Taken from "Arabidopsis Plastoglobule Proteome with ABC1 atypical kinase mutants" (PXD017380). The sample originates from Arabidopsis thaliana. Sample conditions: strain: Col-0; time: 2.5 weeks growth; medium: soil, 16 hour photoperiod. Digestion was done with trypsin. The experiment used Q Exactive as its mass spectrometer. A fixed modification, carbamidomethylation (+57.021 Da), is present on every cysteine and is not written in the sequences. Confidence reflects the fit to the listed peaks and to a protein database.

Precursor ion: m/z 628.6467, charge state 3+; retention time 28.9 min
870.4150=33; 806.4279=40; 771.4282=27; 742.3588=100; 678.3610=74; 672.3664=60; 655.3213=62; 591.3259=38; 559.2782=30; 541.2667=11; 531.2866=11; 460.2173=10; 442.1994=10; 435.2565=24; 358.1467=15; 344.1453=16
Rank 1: SKDEVIVNEQSGYLM[Oxidation]R
ID confidence: very likely, 90%
Close rivals: nothing close
Mods: oxidation on M15
Precursor error: +4.7 ppm
Intensity explained: 82%
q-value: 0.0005
Observed mass: 1882.918 Da
Marked peaks:
655.3213 y5
742.3588 y6 +S
870.4150 y7 +Q
559.2782 b5
672.3664 b6 +I
771.4282 b7 +V
591.3259 y5-CH4SO
678.3610 y6-CH4SO
442.1994 b4-H2O
541.2667 b5-H2O
344.1453 int. DEV